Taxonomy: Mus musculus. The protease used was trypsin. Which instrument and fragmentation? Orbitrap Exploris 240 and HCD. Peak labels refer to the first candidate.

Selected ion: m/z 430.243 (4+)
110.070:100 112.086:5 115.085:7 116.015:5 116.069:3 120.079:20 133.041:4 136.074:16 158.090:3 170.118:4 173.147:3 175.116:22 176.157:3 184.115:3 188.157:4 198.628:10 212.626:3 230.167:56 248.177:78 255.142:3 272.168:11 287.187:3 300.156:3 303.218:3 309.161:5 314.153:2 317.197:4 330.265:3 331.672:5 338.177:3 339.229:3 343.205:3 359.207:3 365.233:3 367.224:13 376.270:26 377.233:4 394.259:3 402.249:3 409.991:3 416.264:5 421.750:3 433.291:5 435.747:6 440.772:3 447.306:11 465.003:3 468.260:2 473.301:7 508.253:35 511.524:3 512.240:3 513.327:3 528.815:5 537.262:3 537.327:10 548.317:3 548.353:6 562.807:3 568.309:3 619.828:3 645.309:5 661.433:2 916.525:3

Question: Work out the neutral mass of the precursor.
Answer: Using (m/z − 1.00728) × 4, the mass is 1716.943 Da.

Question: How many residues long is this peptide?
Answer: Peptide length = 10 residues.

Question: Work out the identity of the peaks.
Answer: immonium H = 110.070, immonium R-NH3 = 112.086, immonium Y = 136.074, cleaved tag = 230.167, b3-H2O^2 = 314.153, a1 = 365.233, y1 = 376.270, y2 = 447.306, y6^2 = 473.301, b2 = 508.253, y7-NH3^2 = 528.815, y7^2 = 537.327, y3 = 548.353, b3 = 645.309, y4 = 661.433

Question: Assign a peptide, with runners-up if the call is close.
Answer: (+229.16)-YDHQQRLTAK(+229.16)
Assignment confidence: very strong, 99%
Competing matches: none close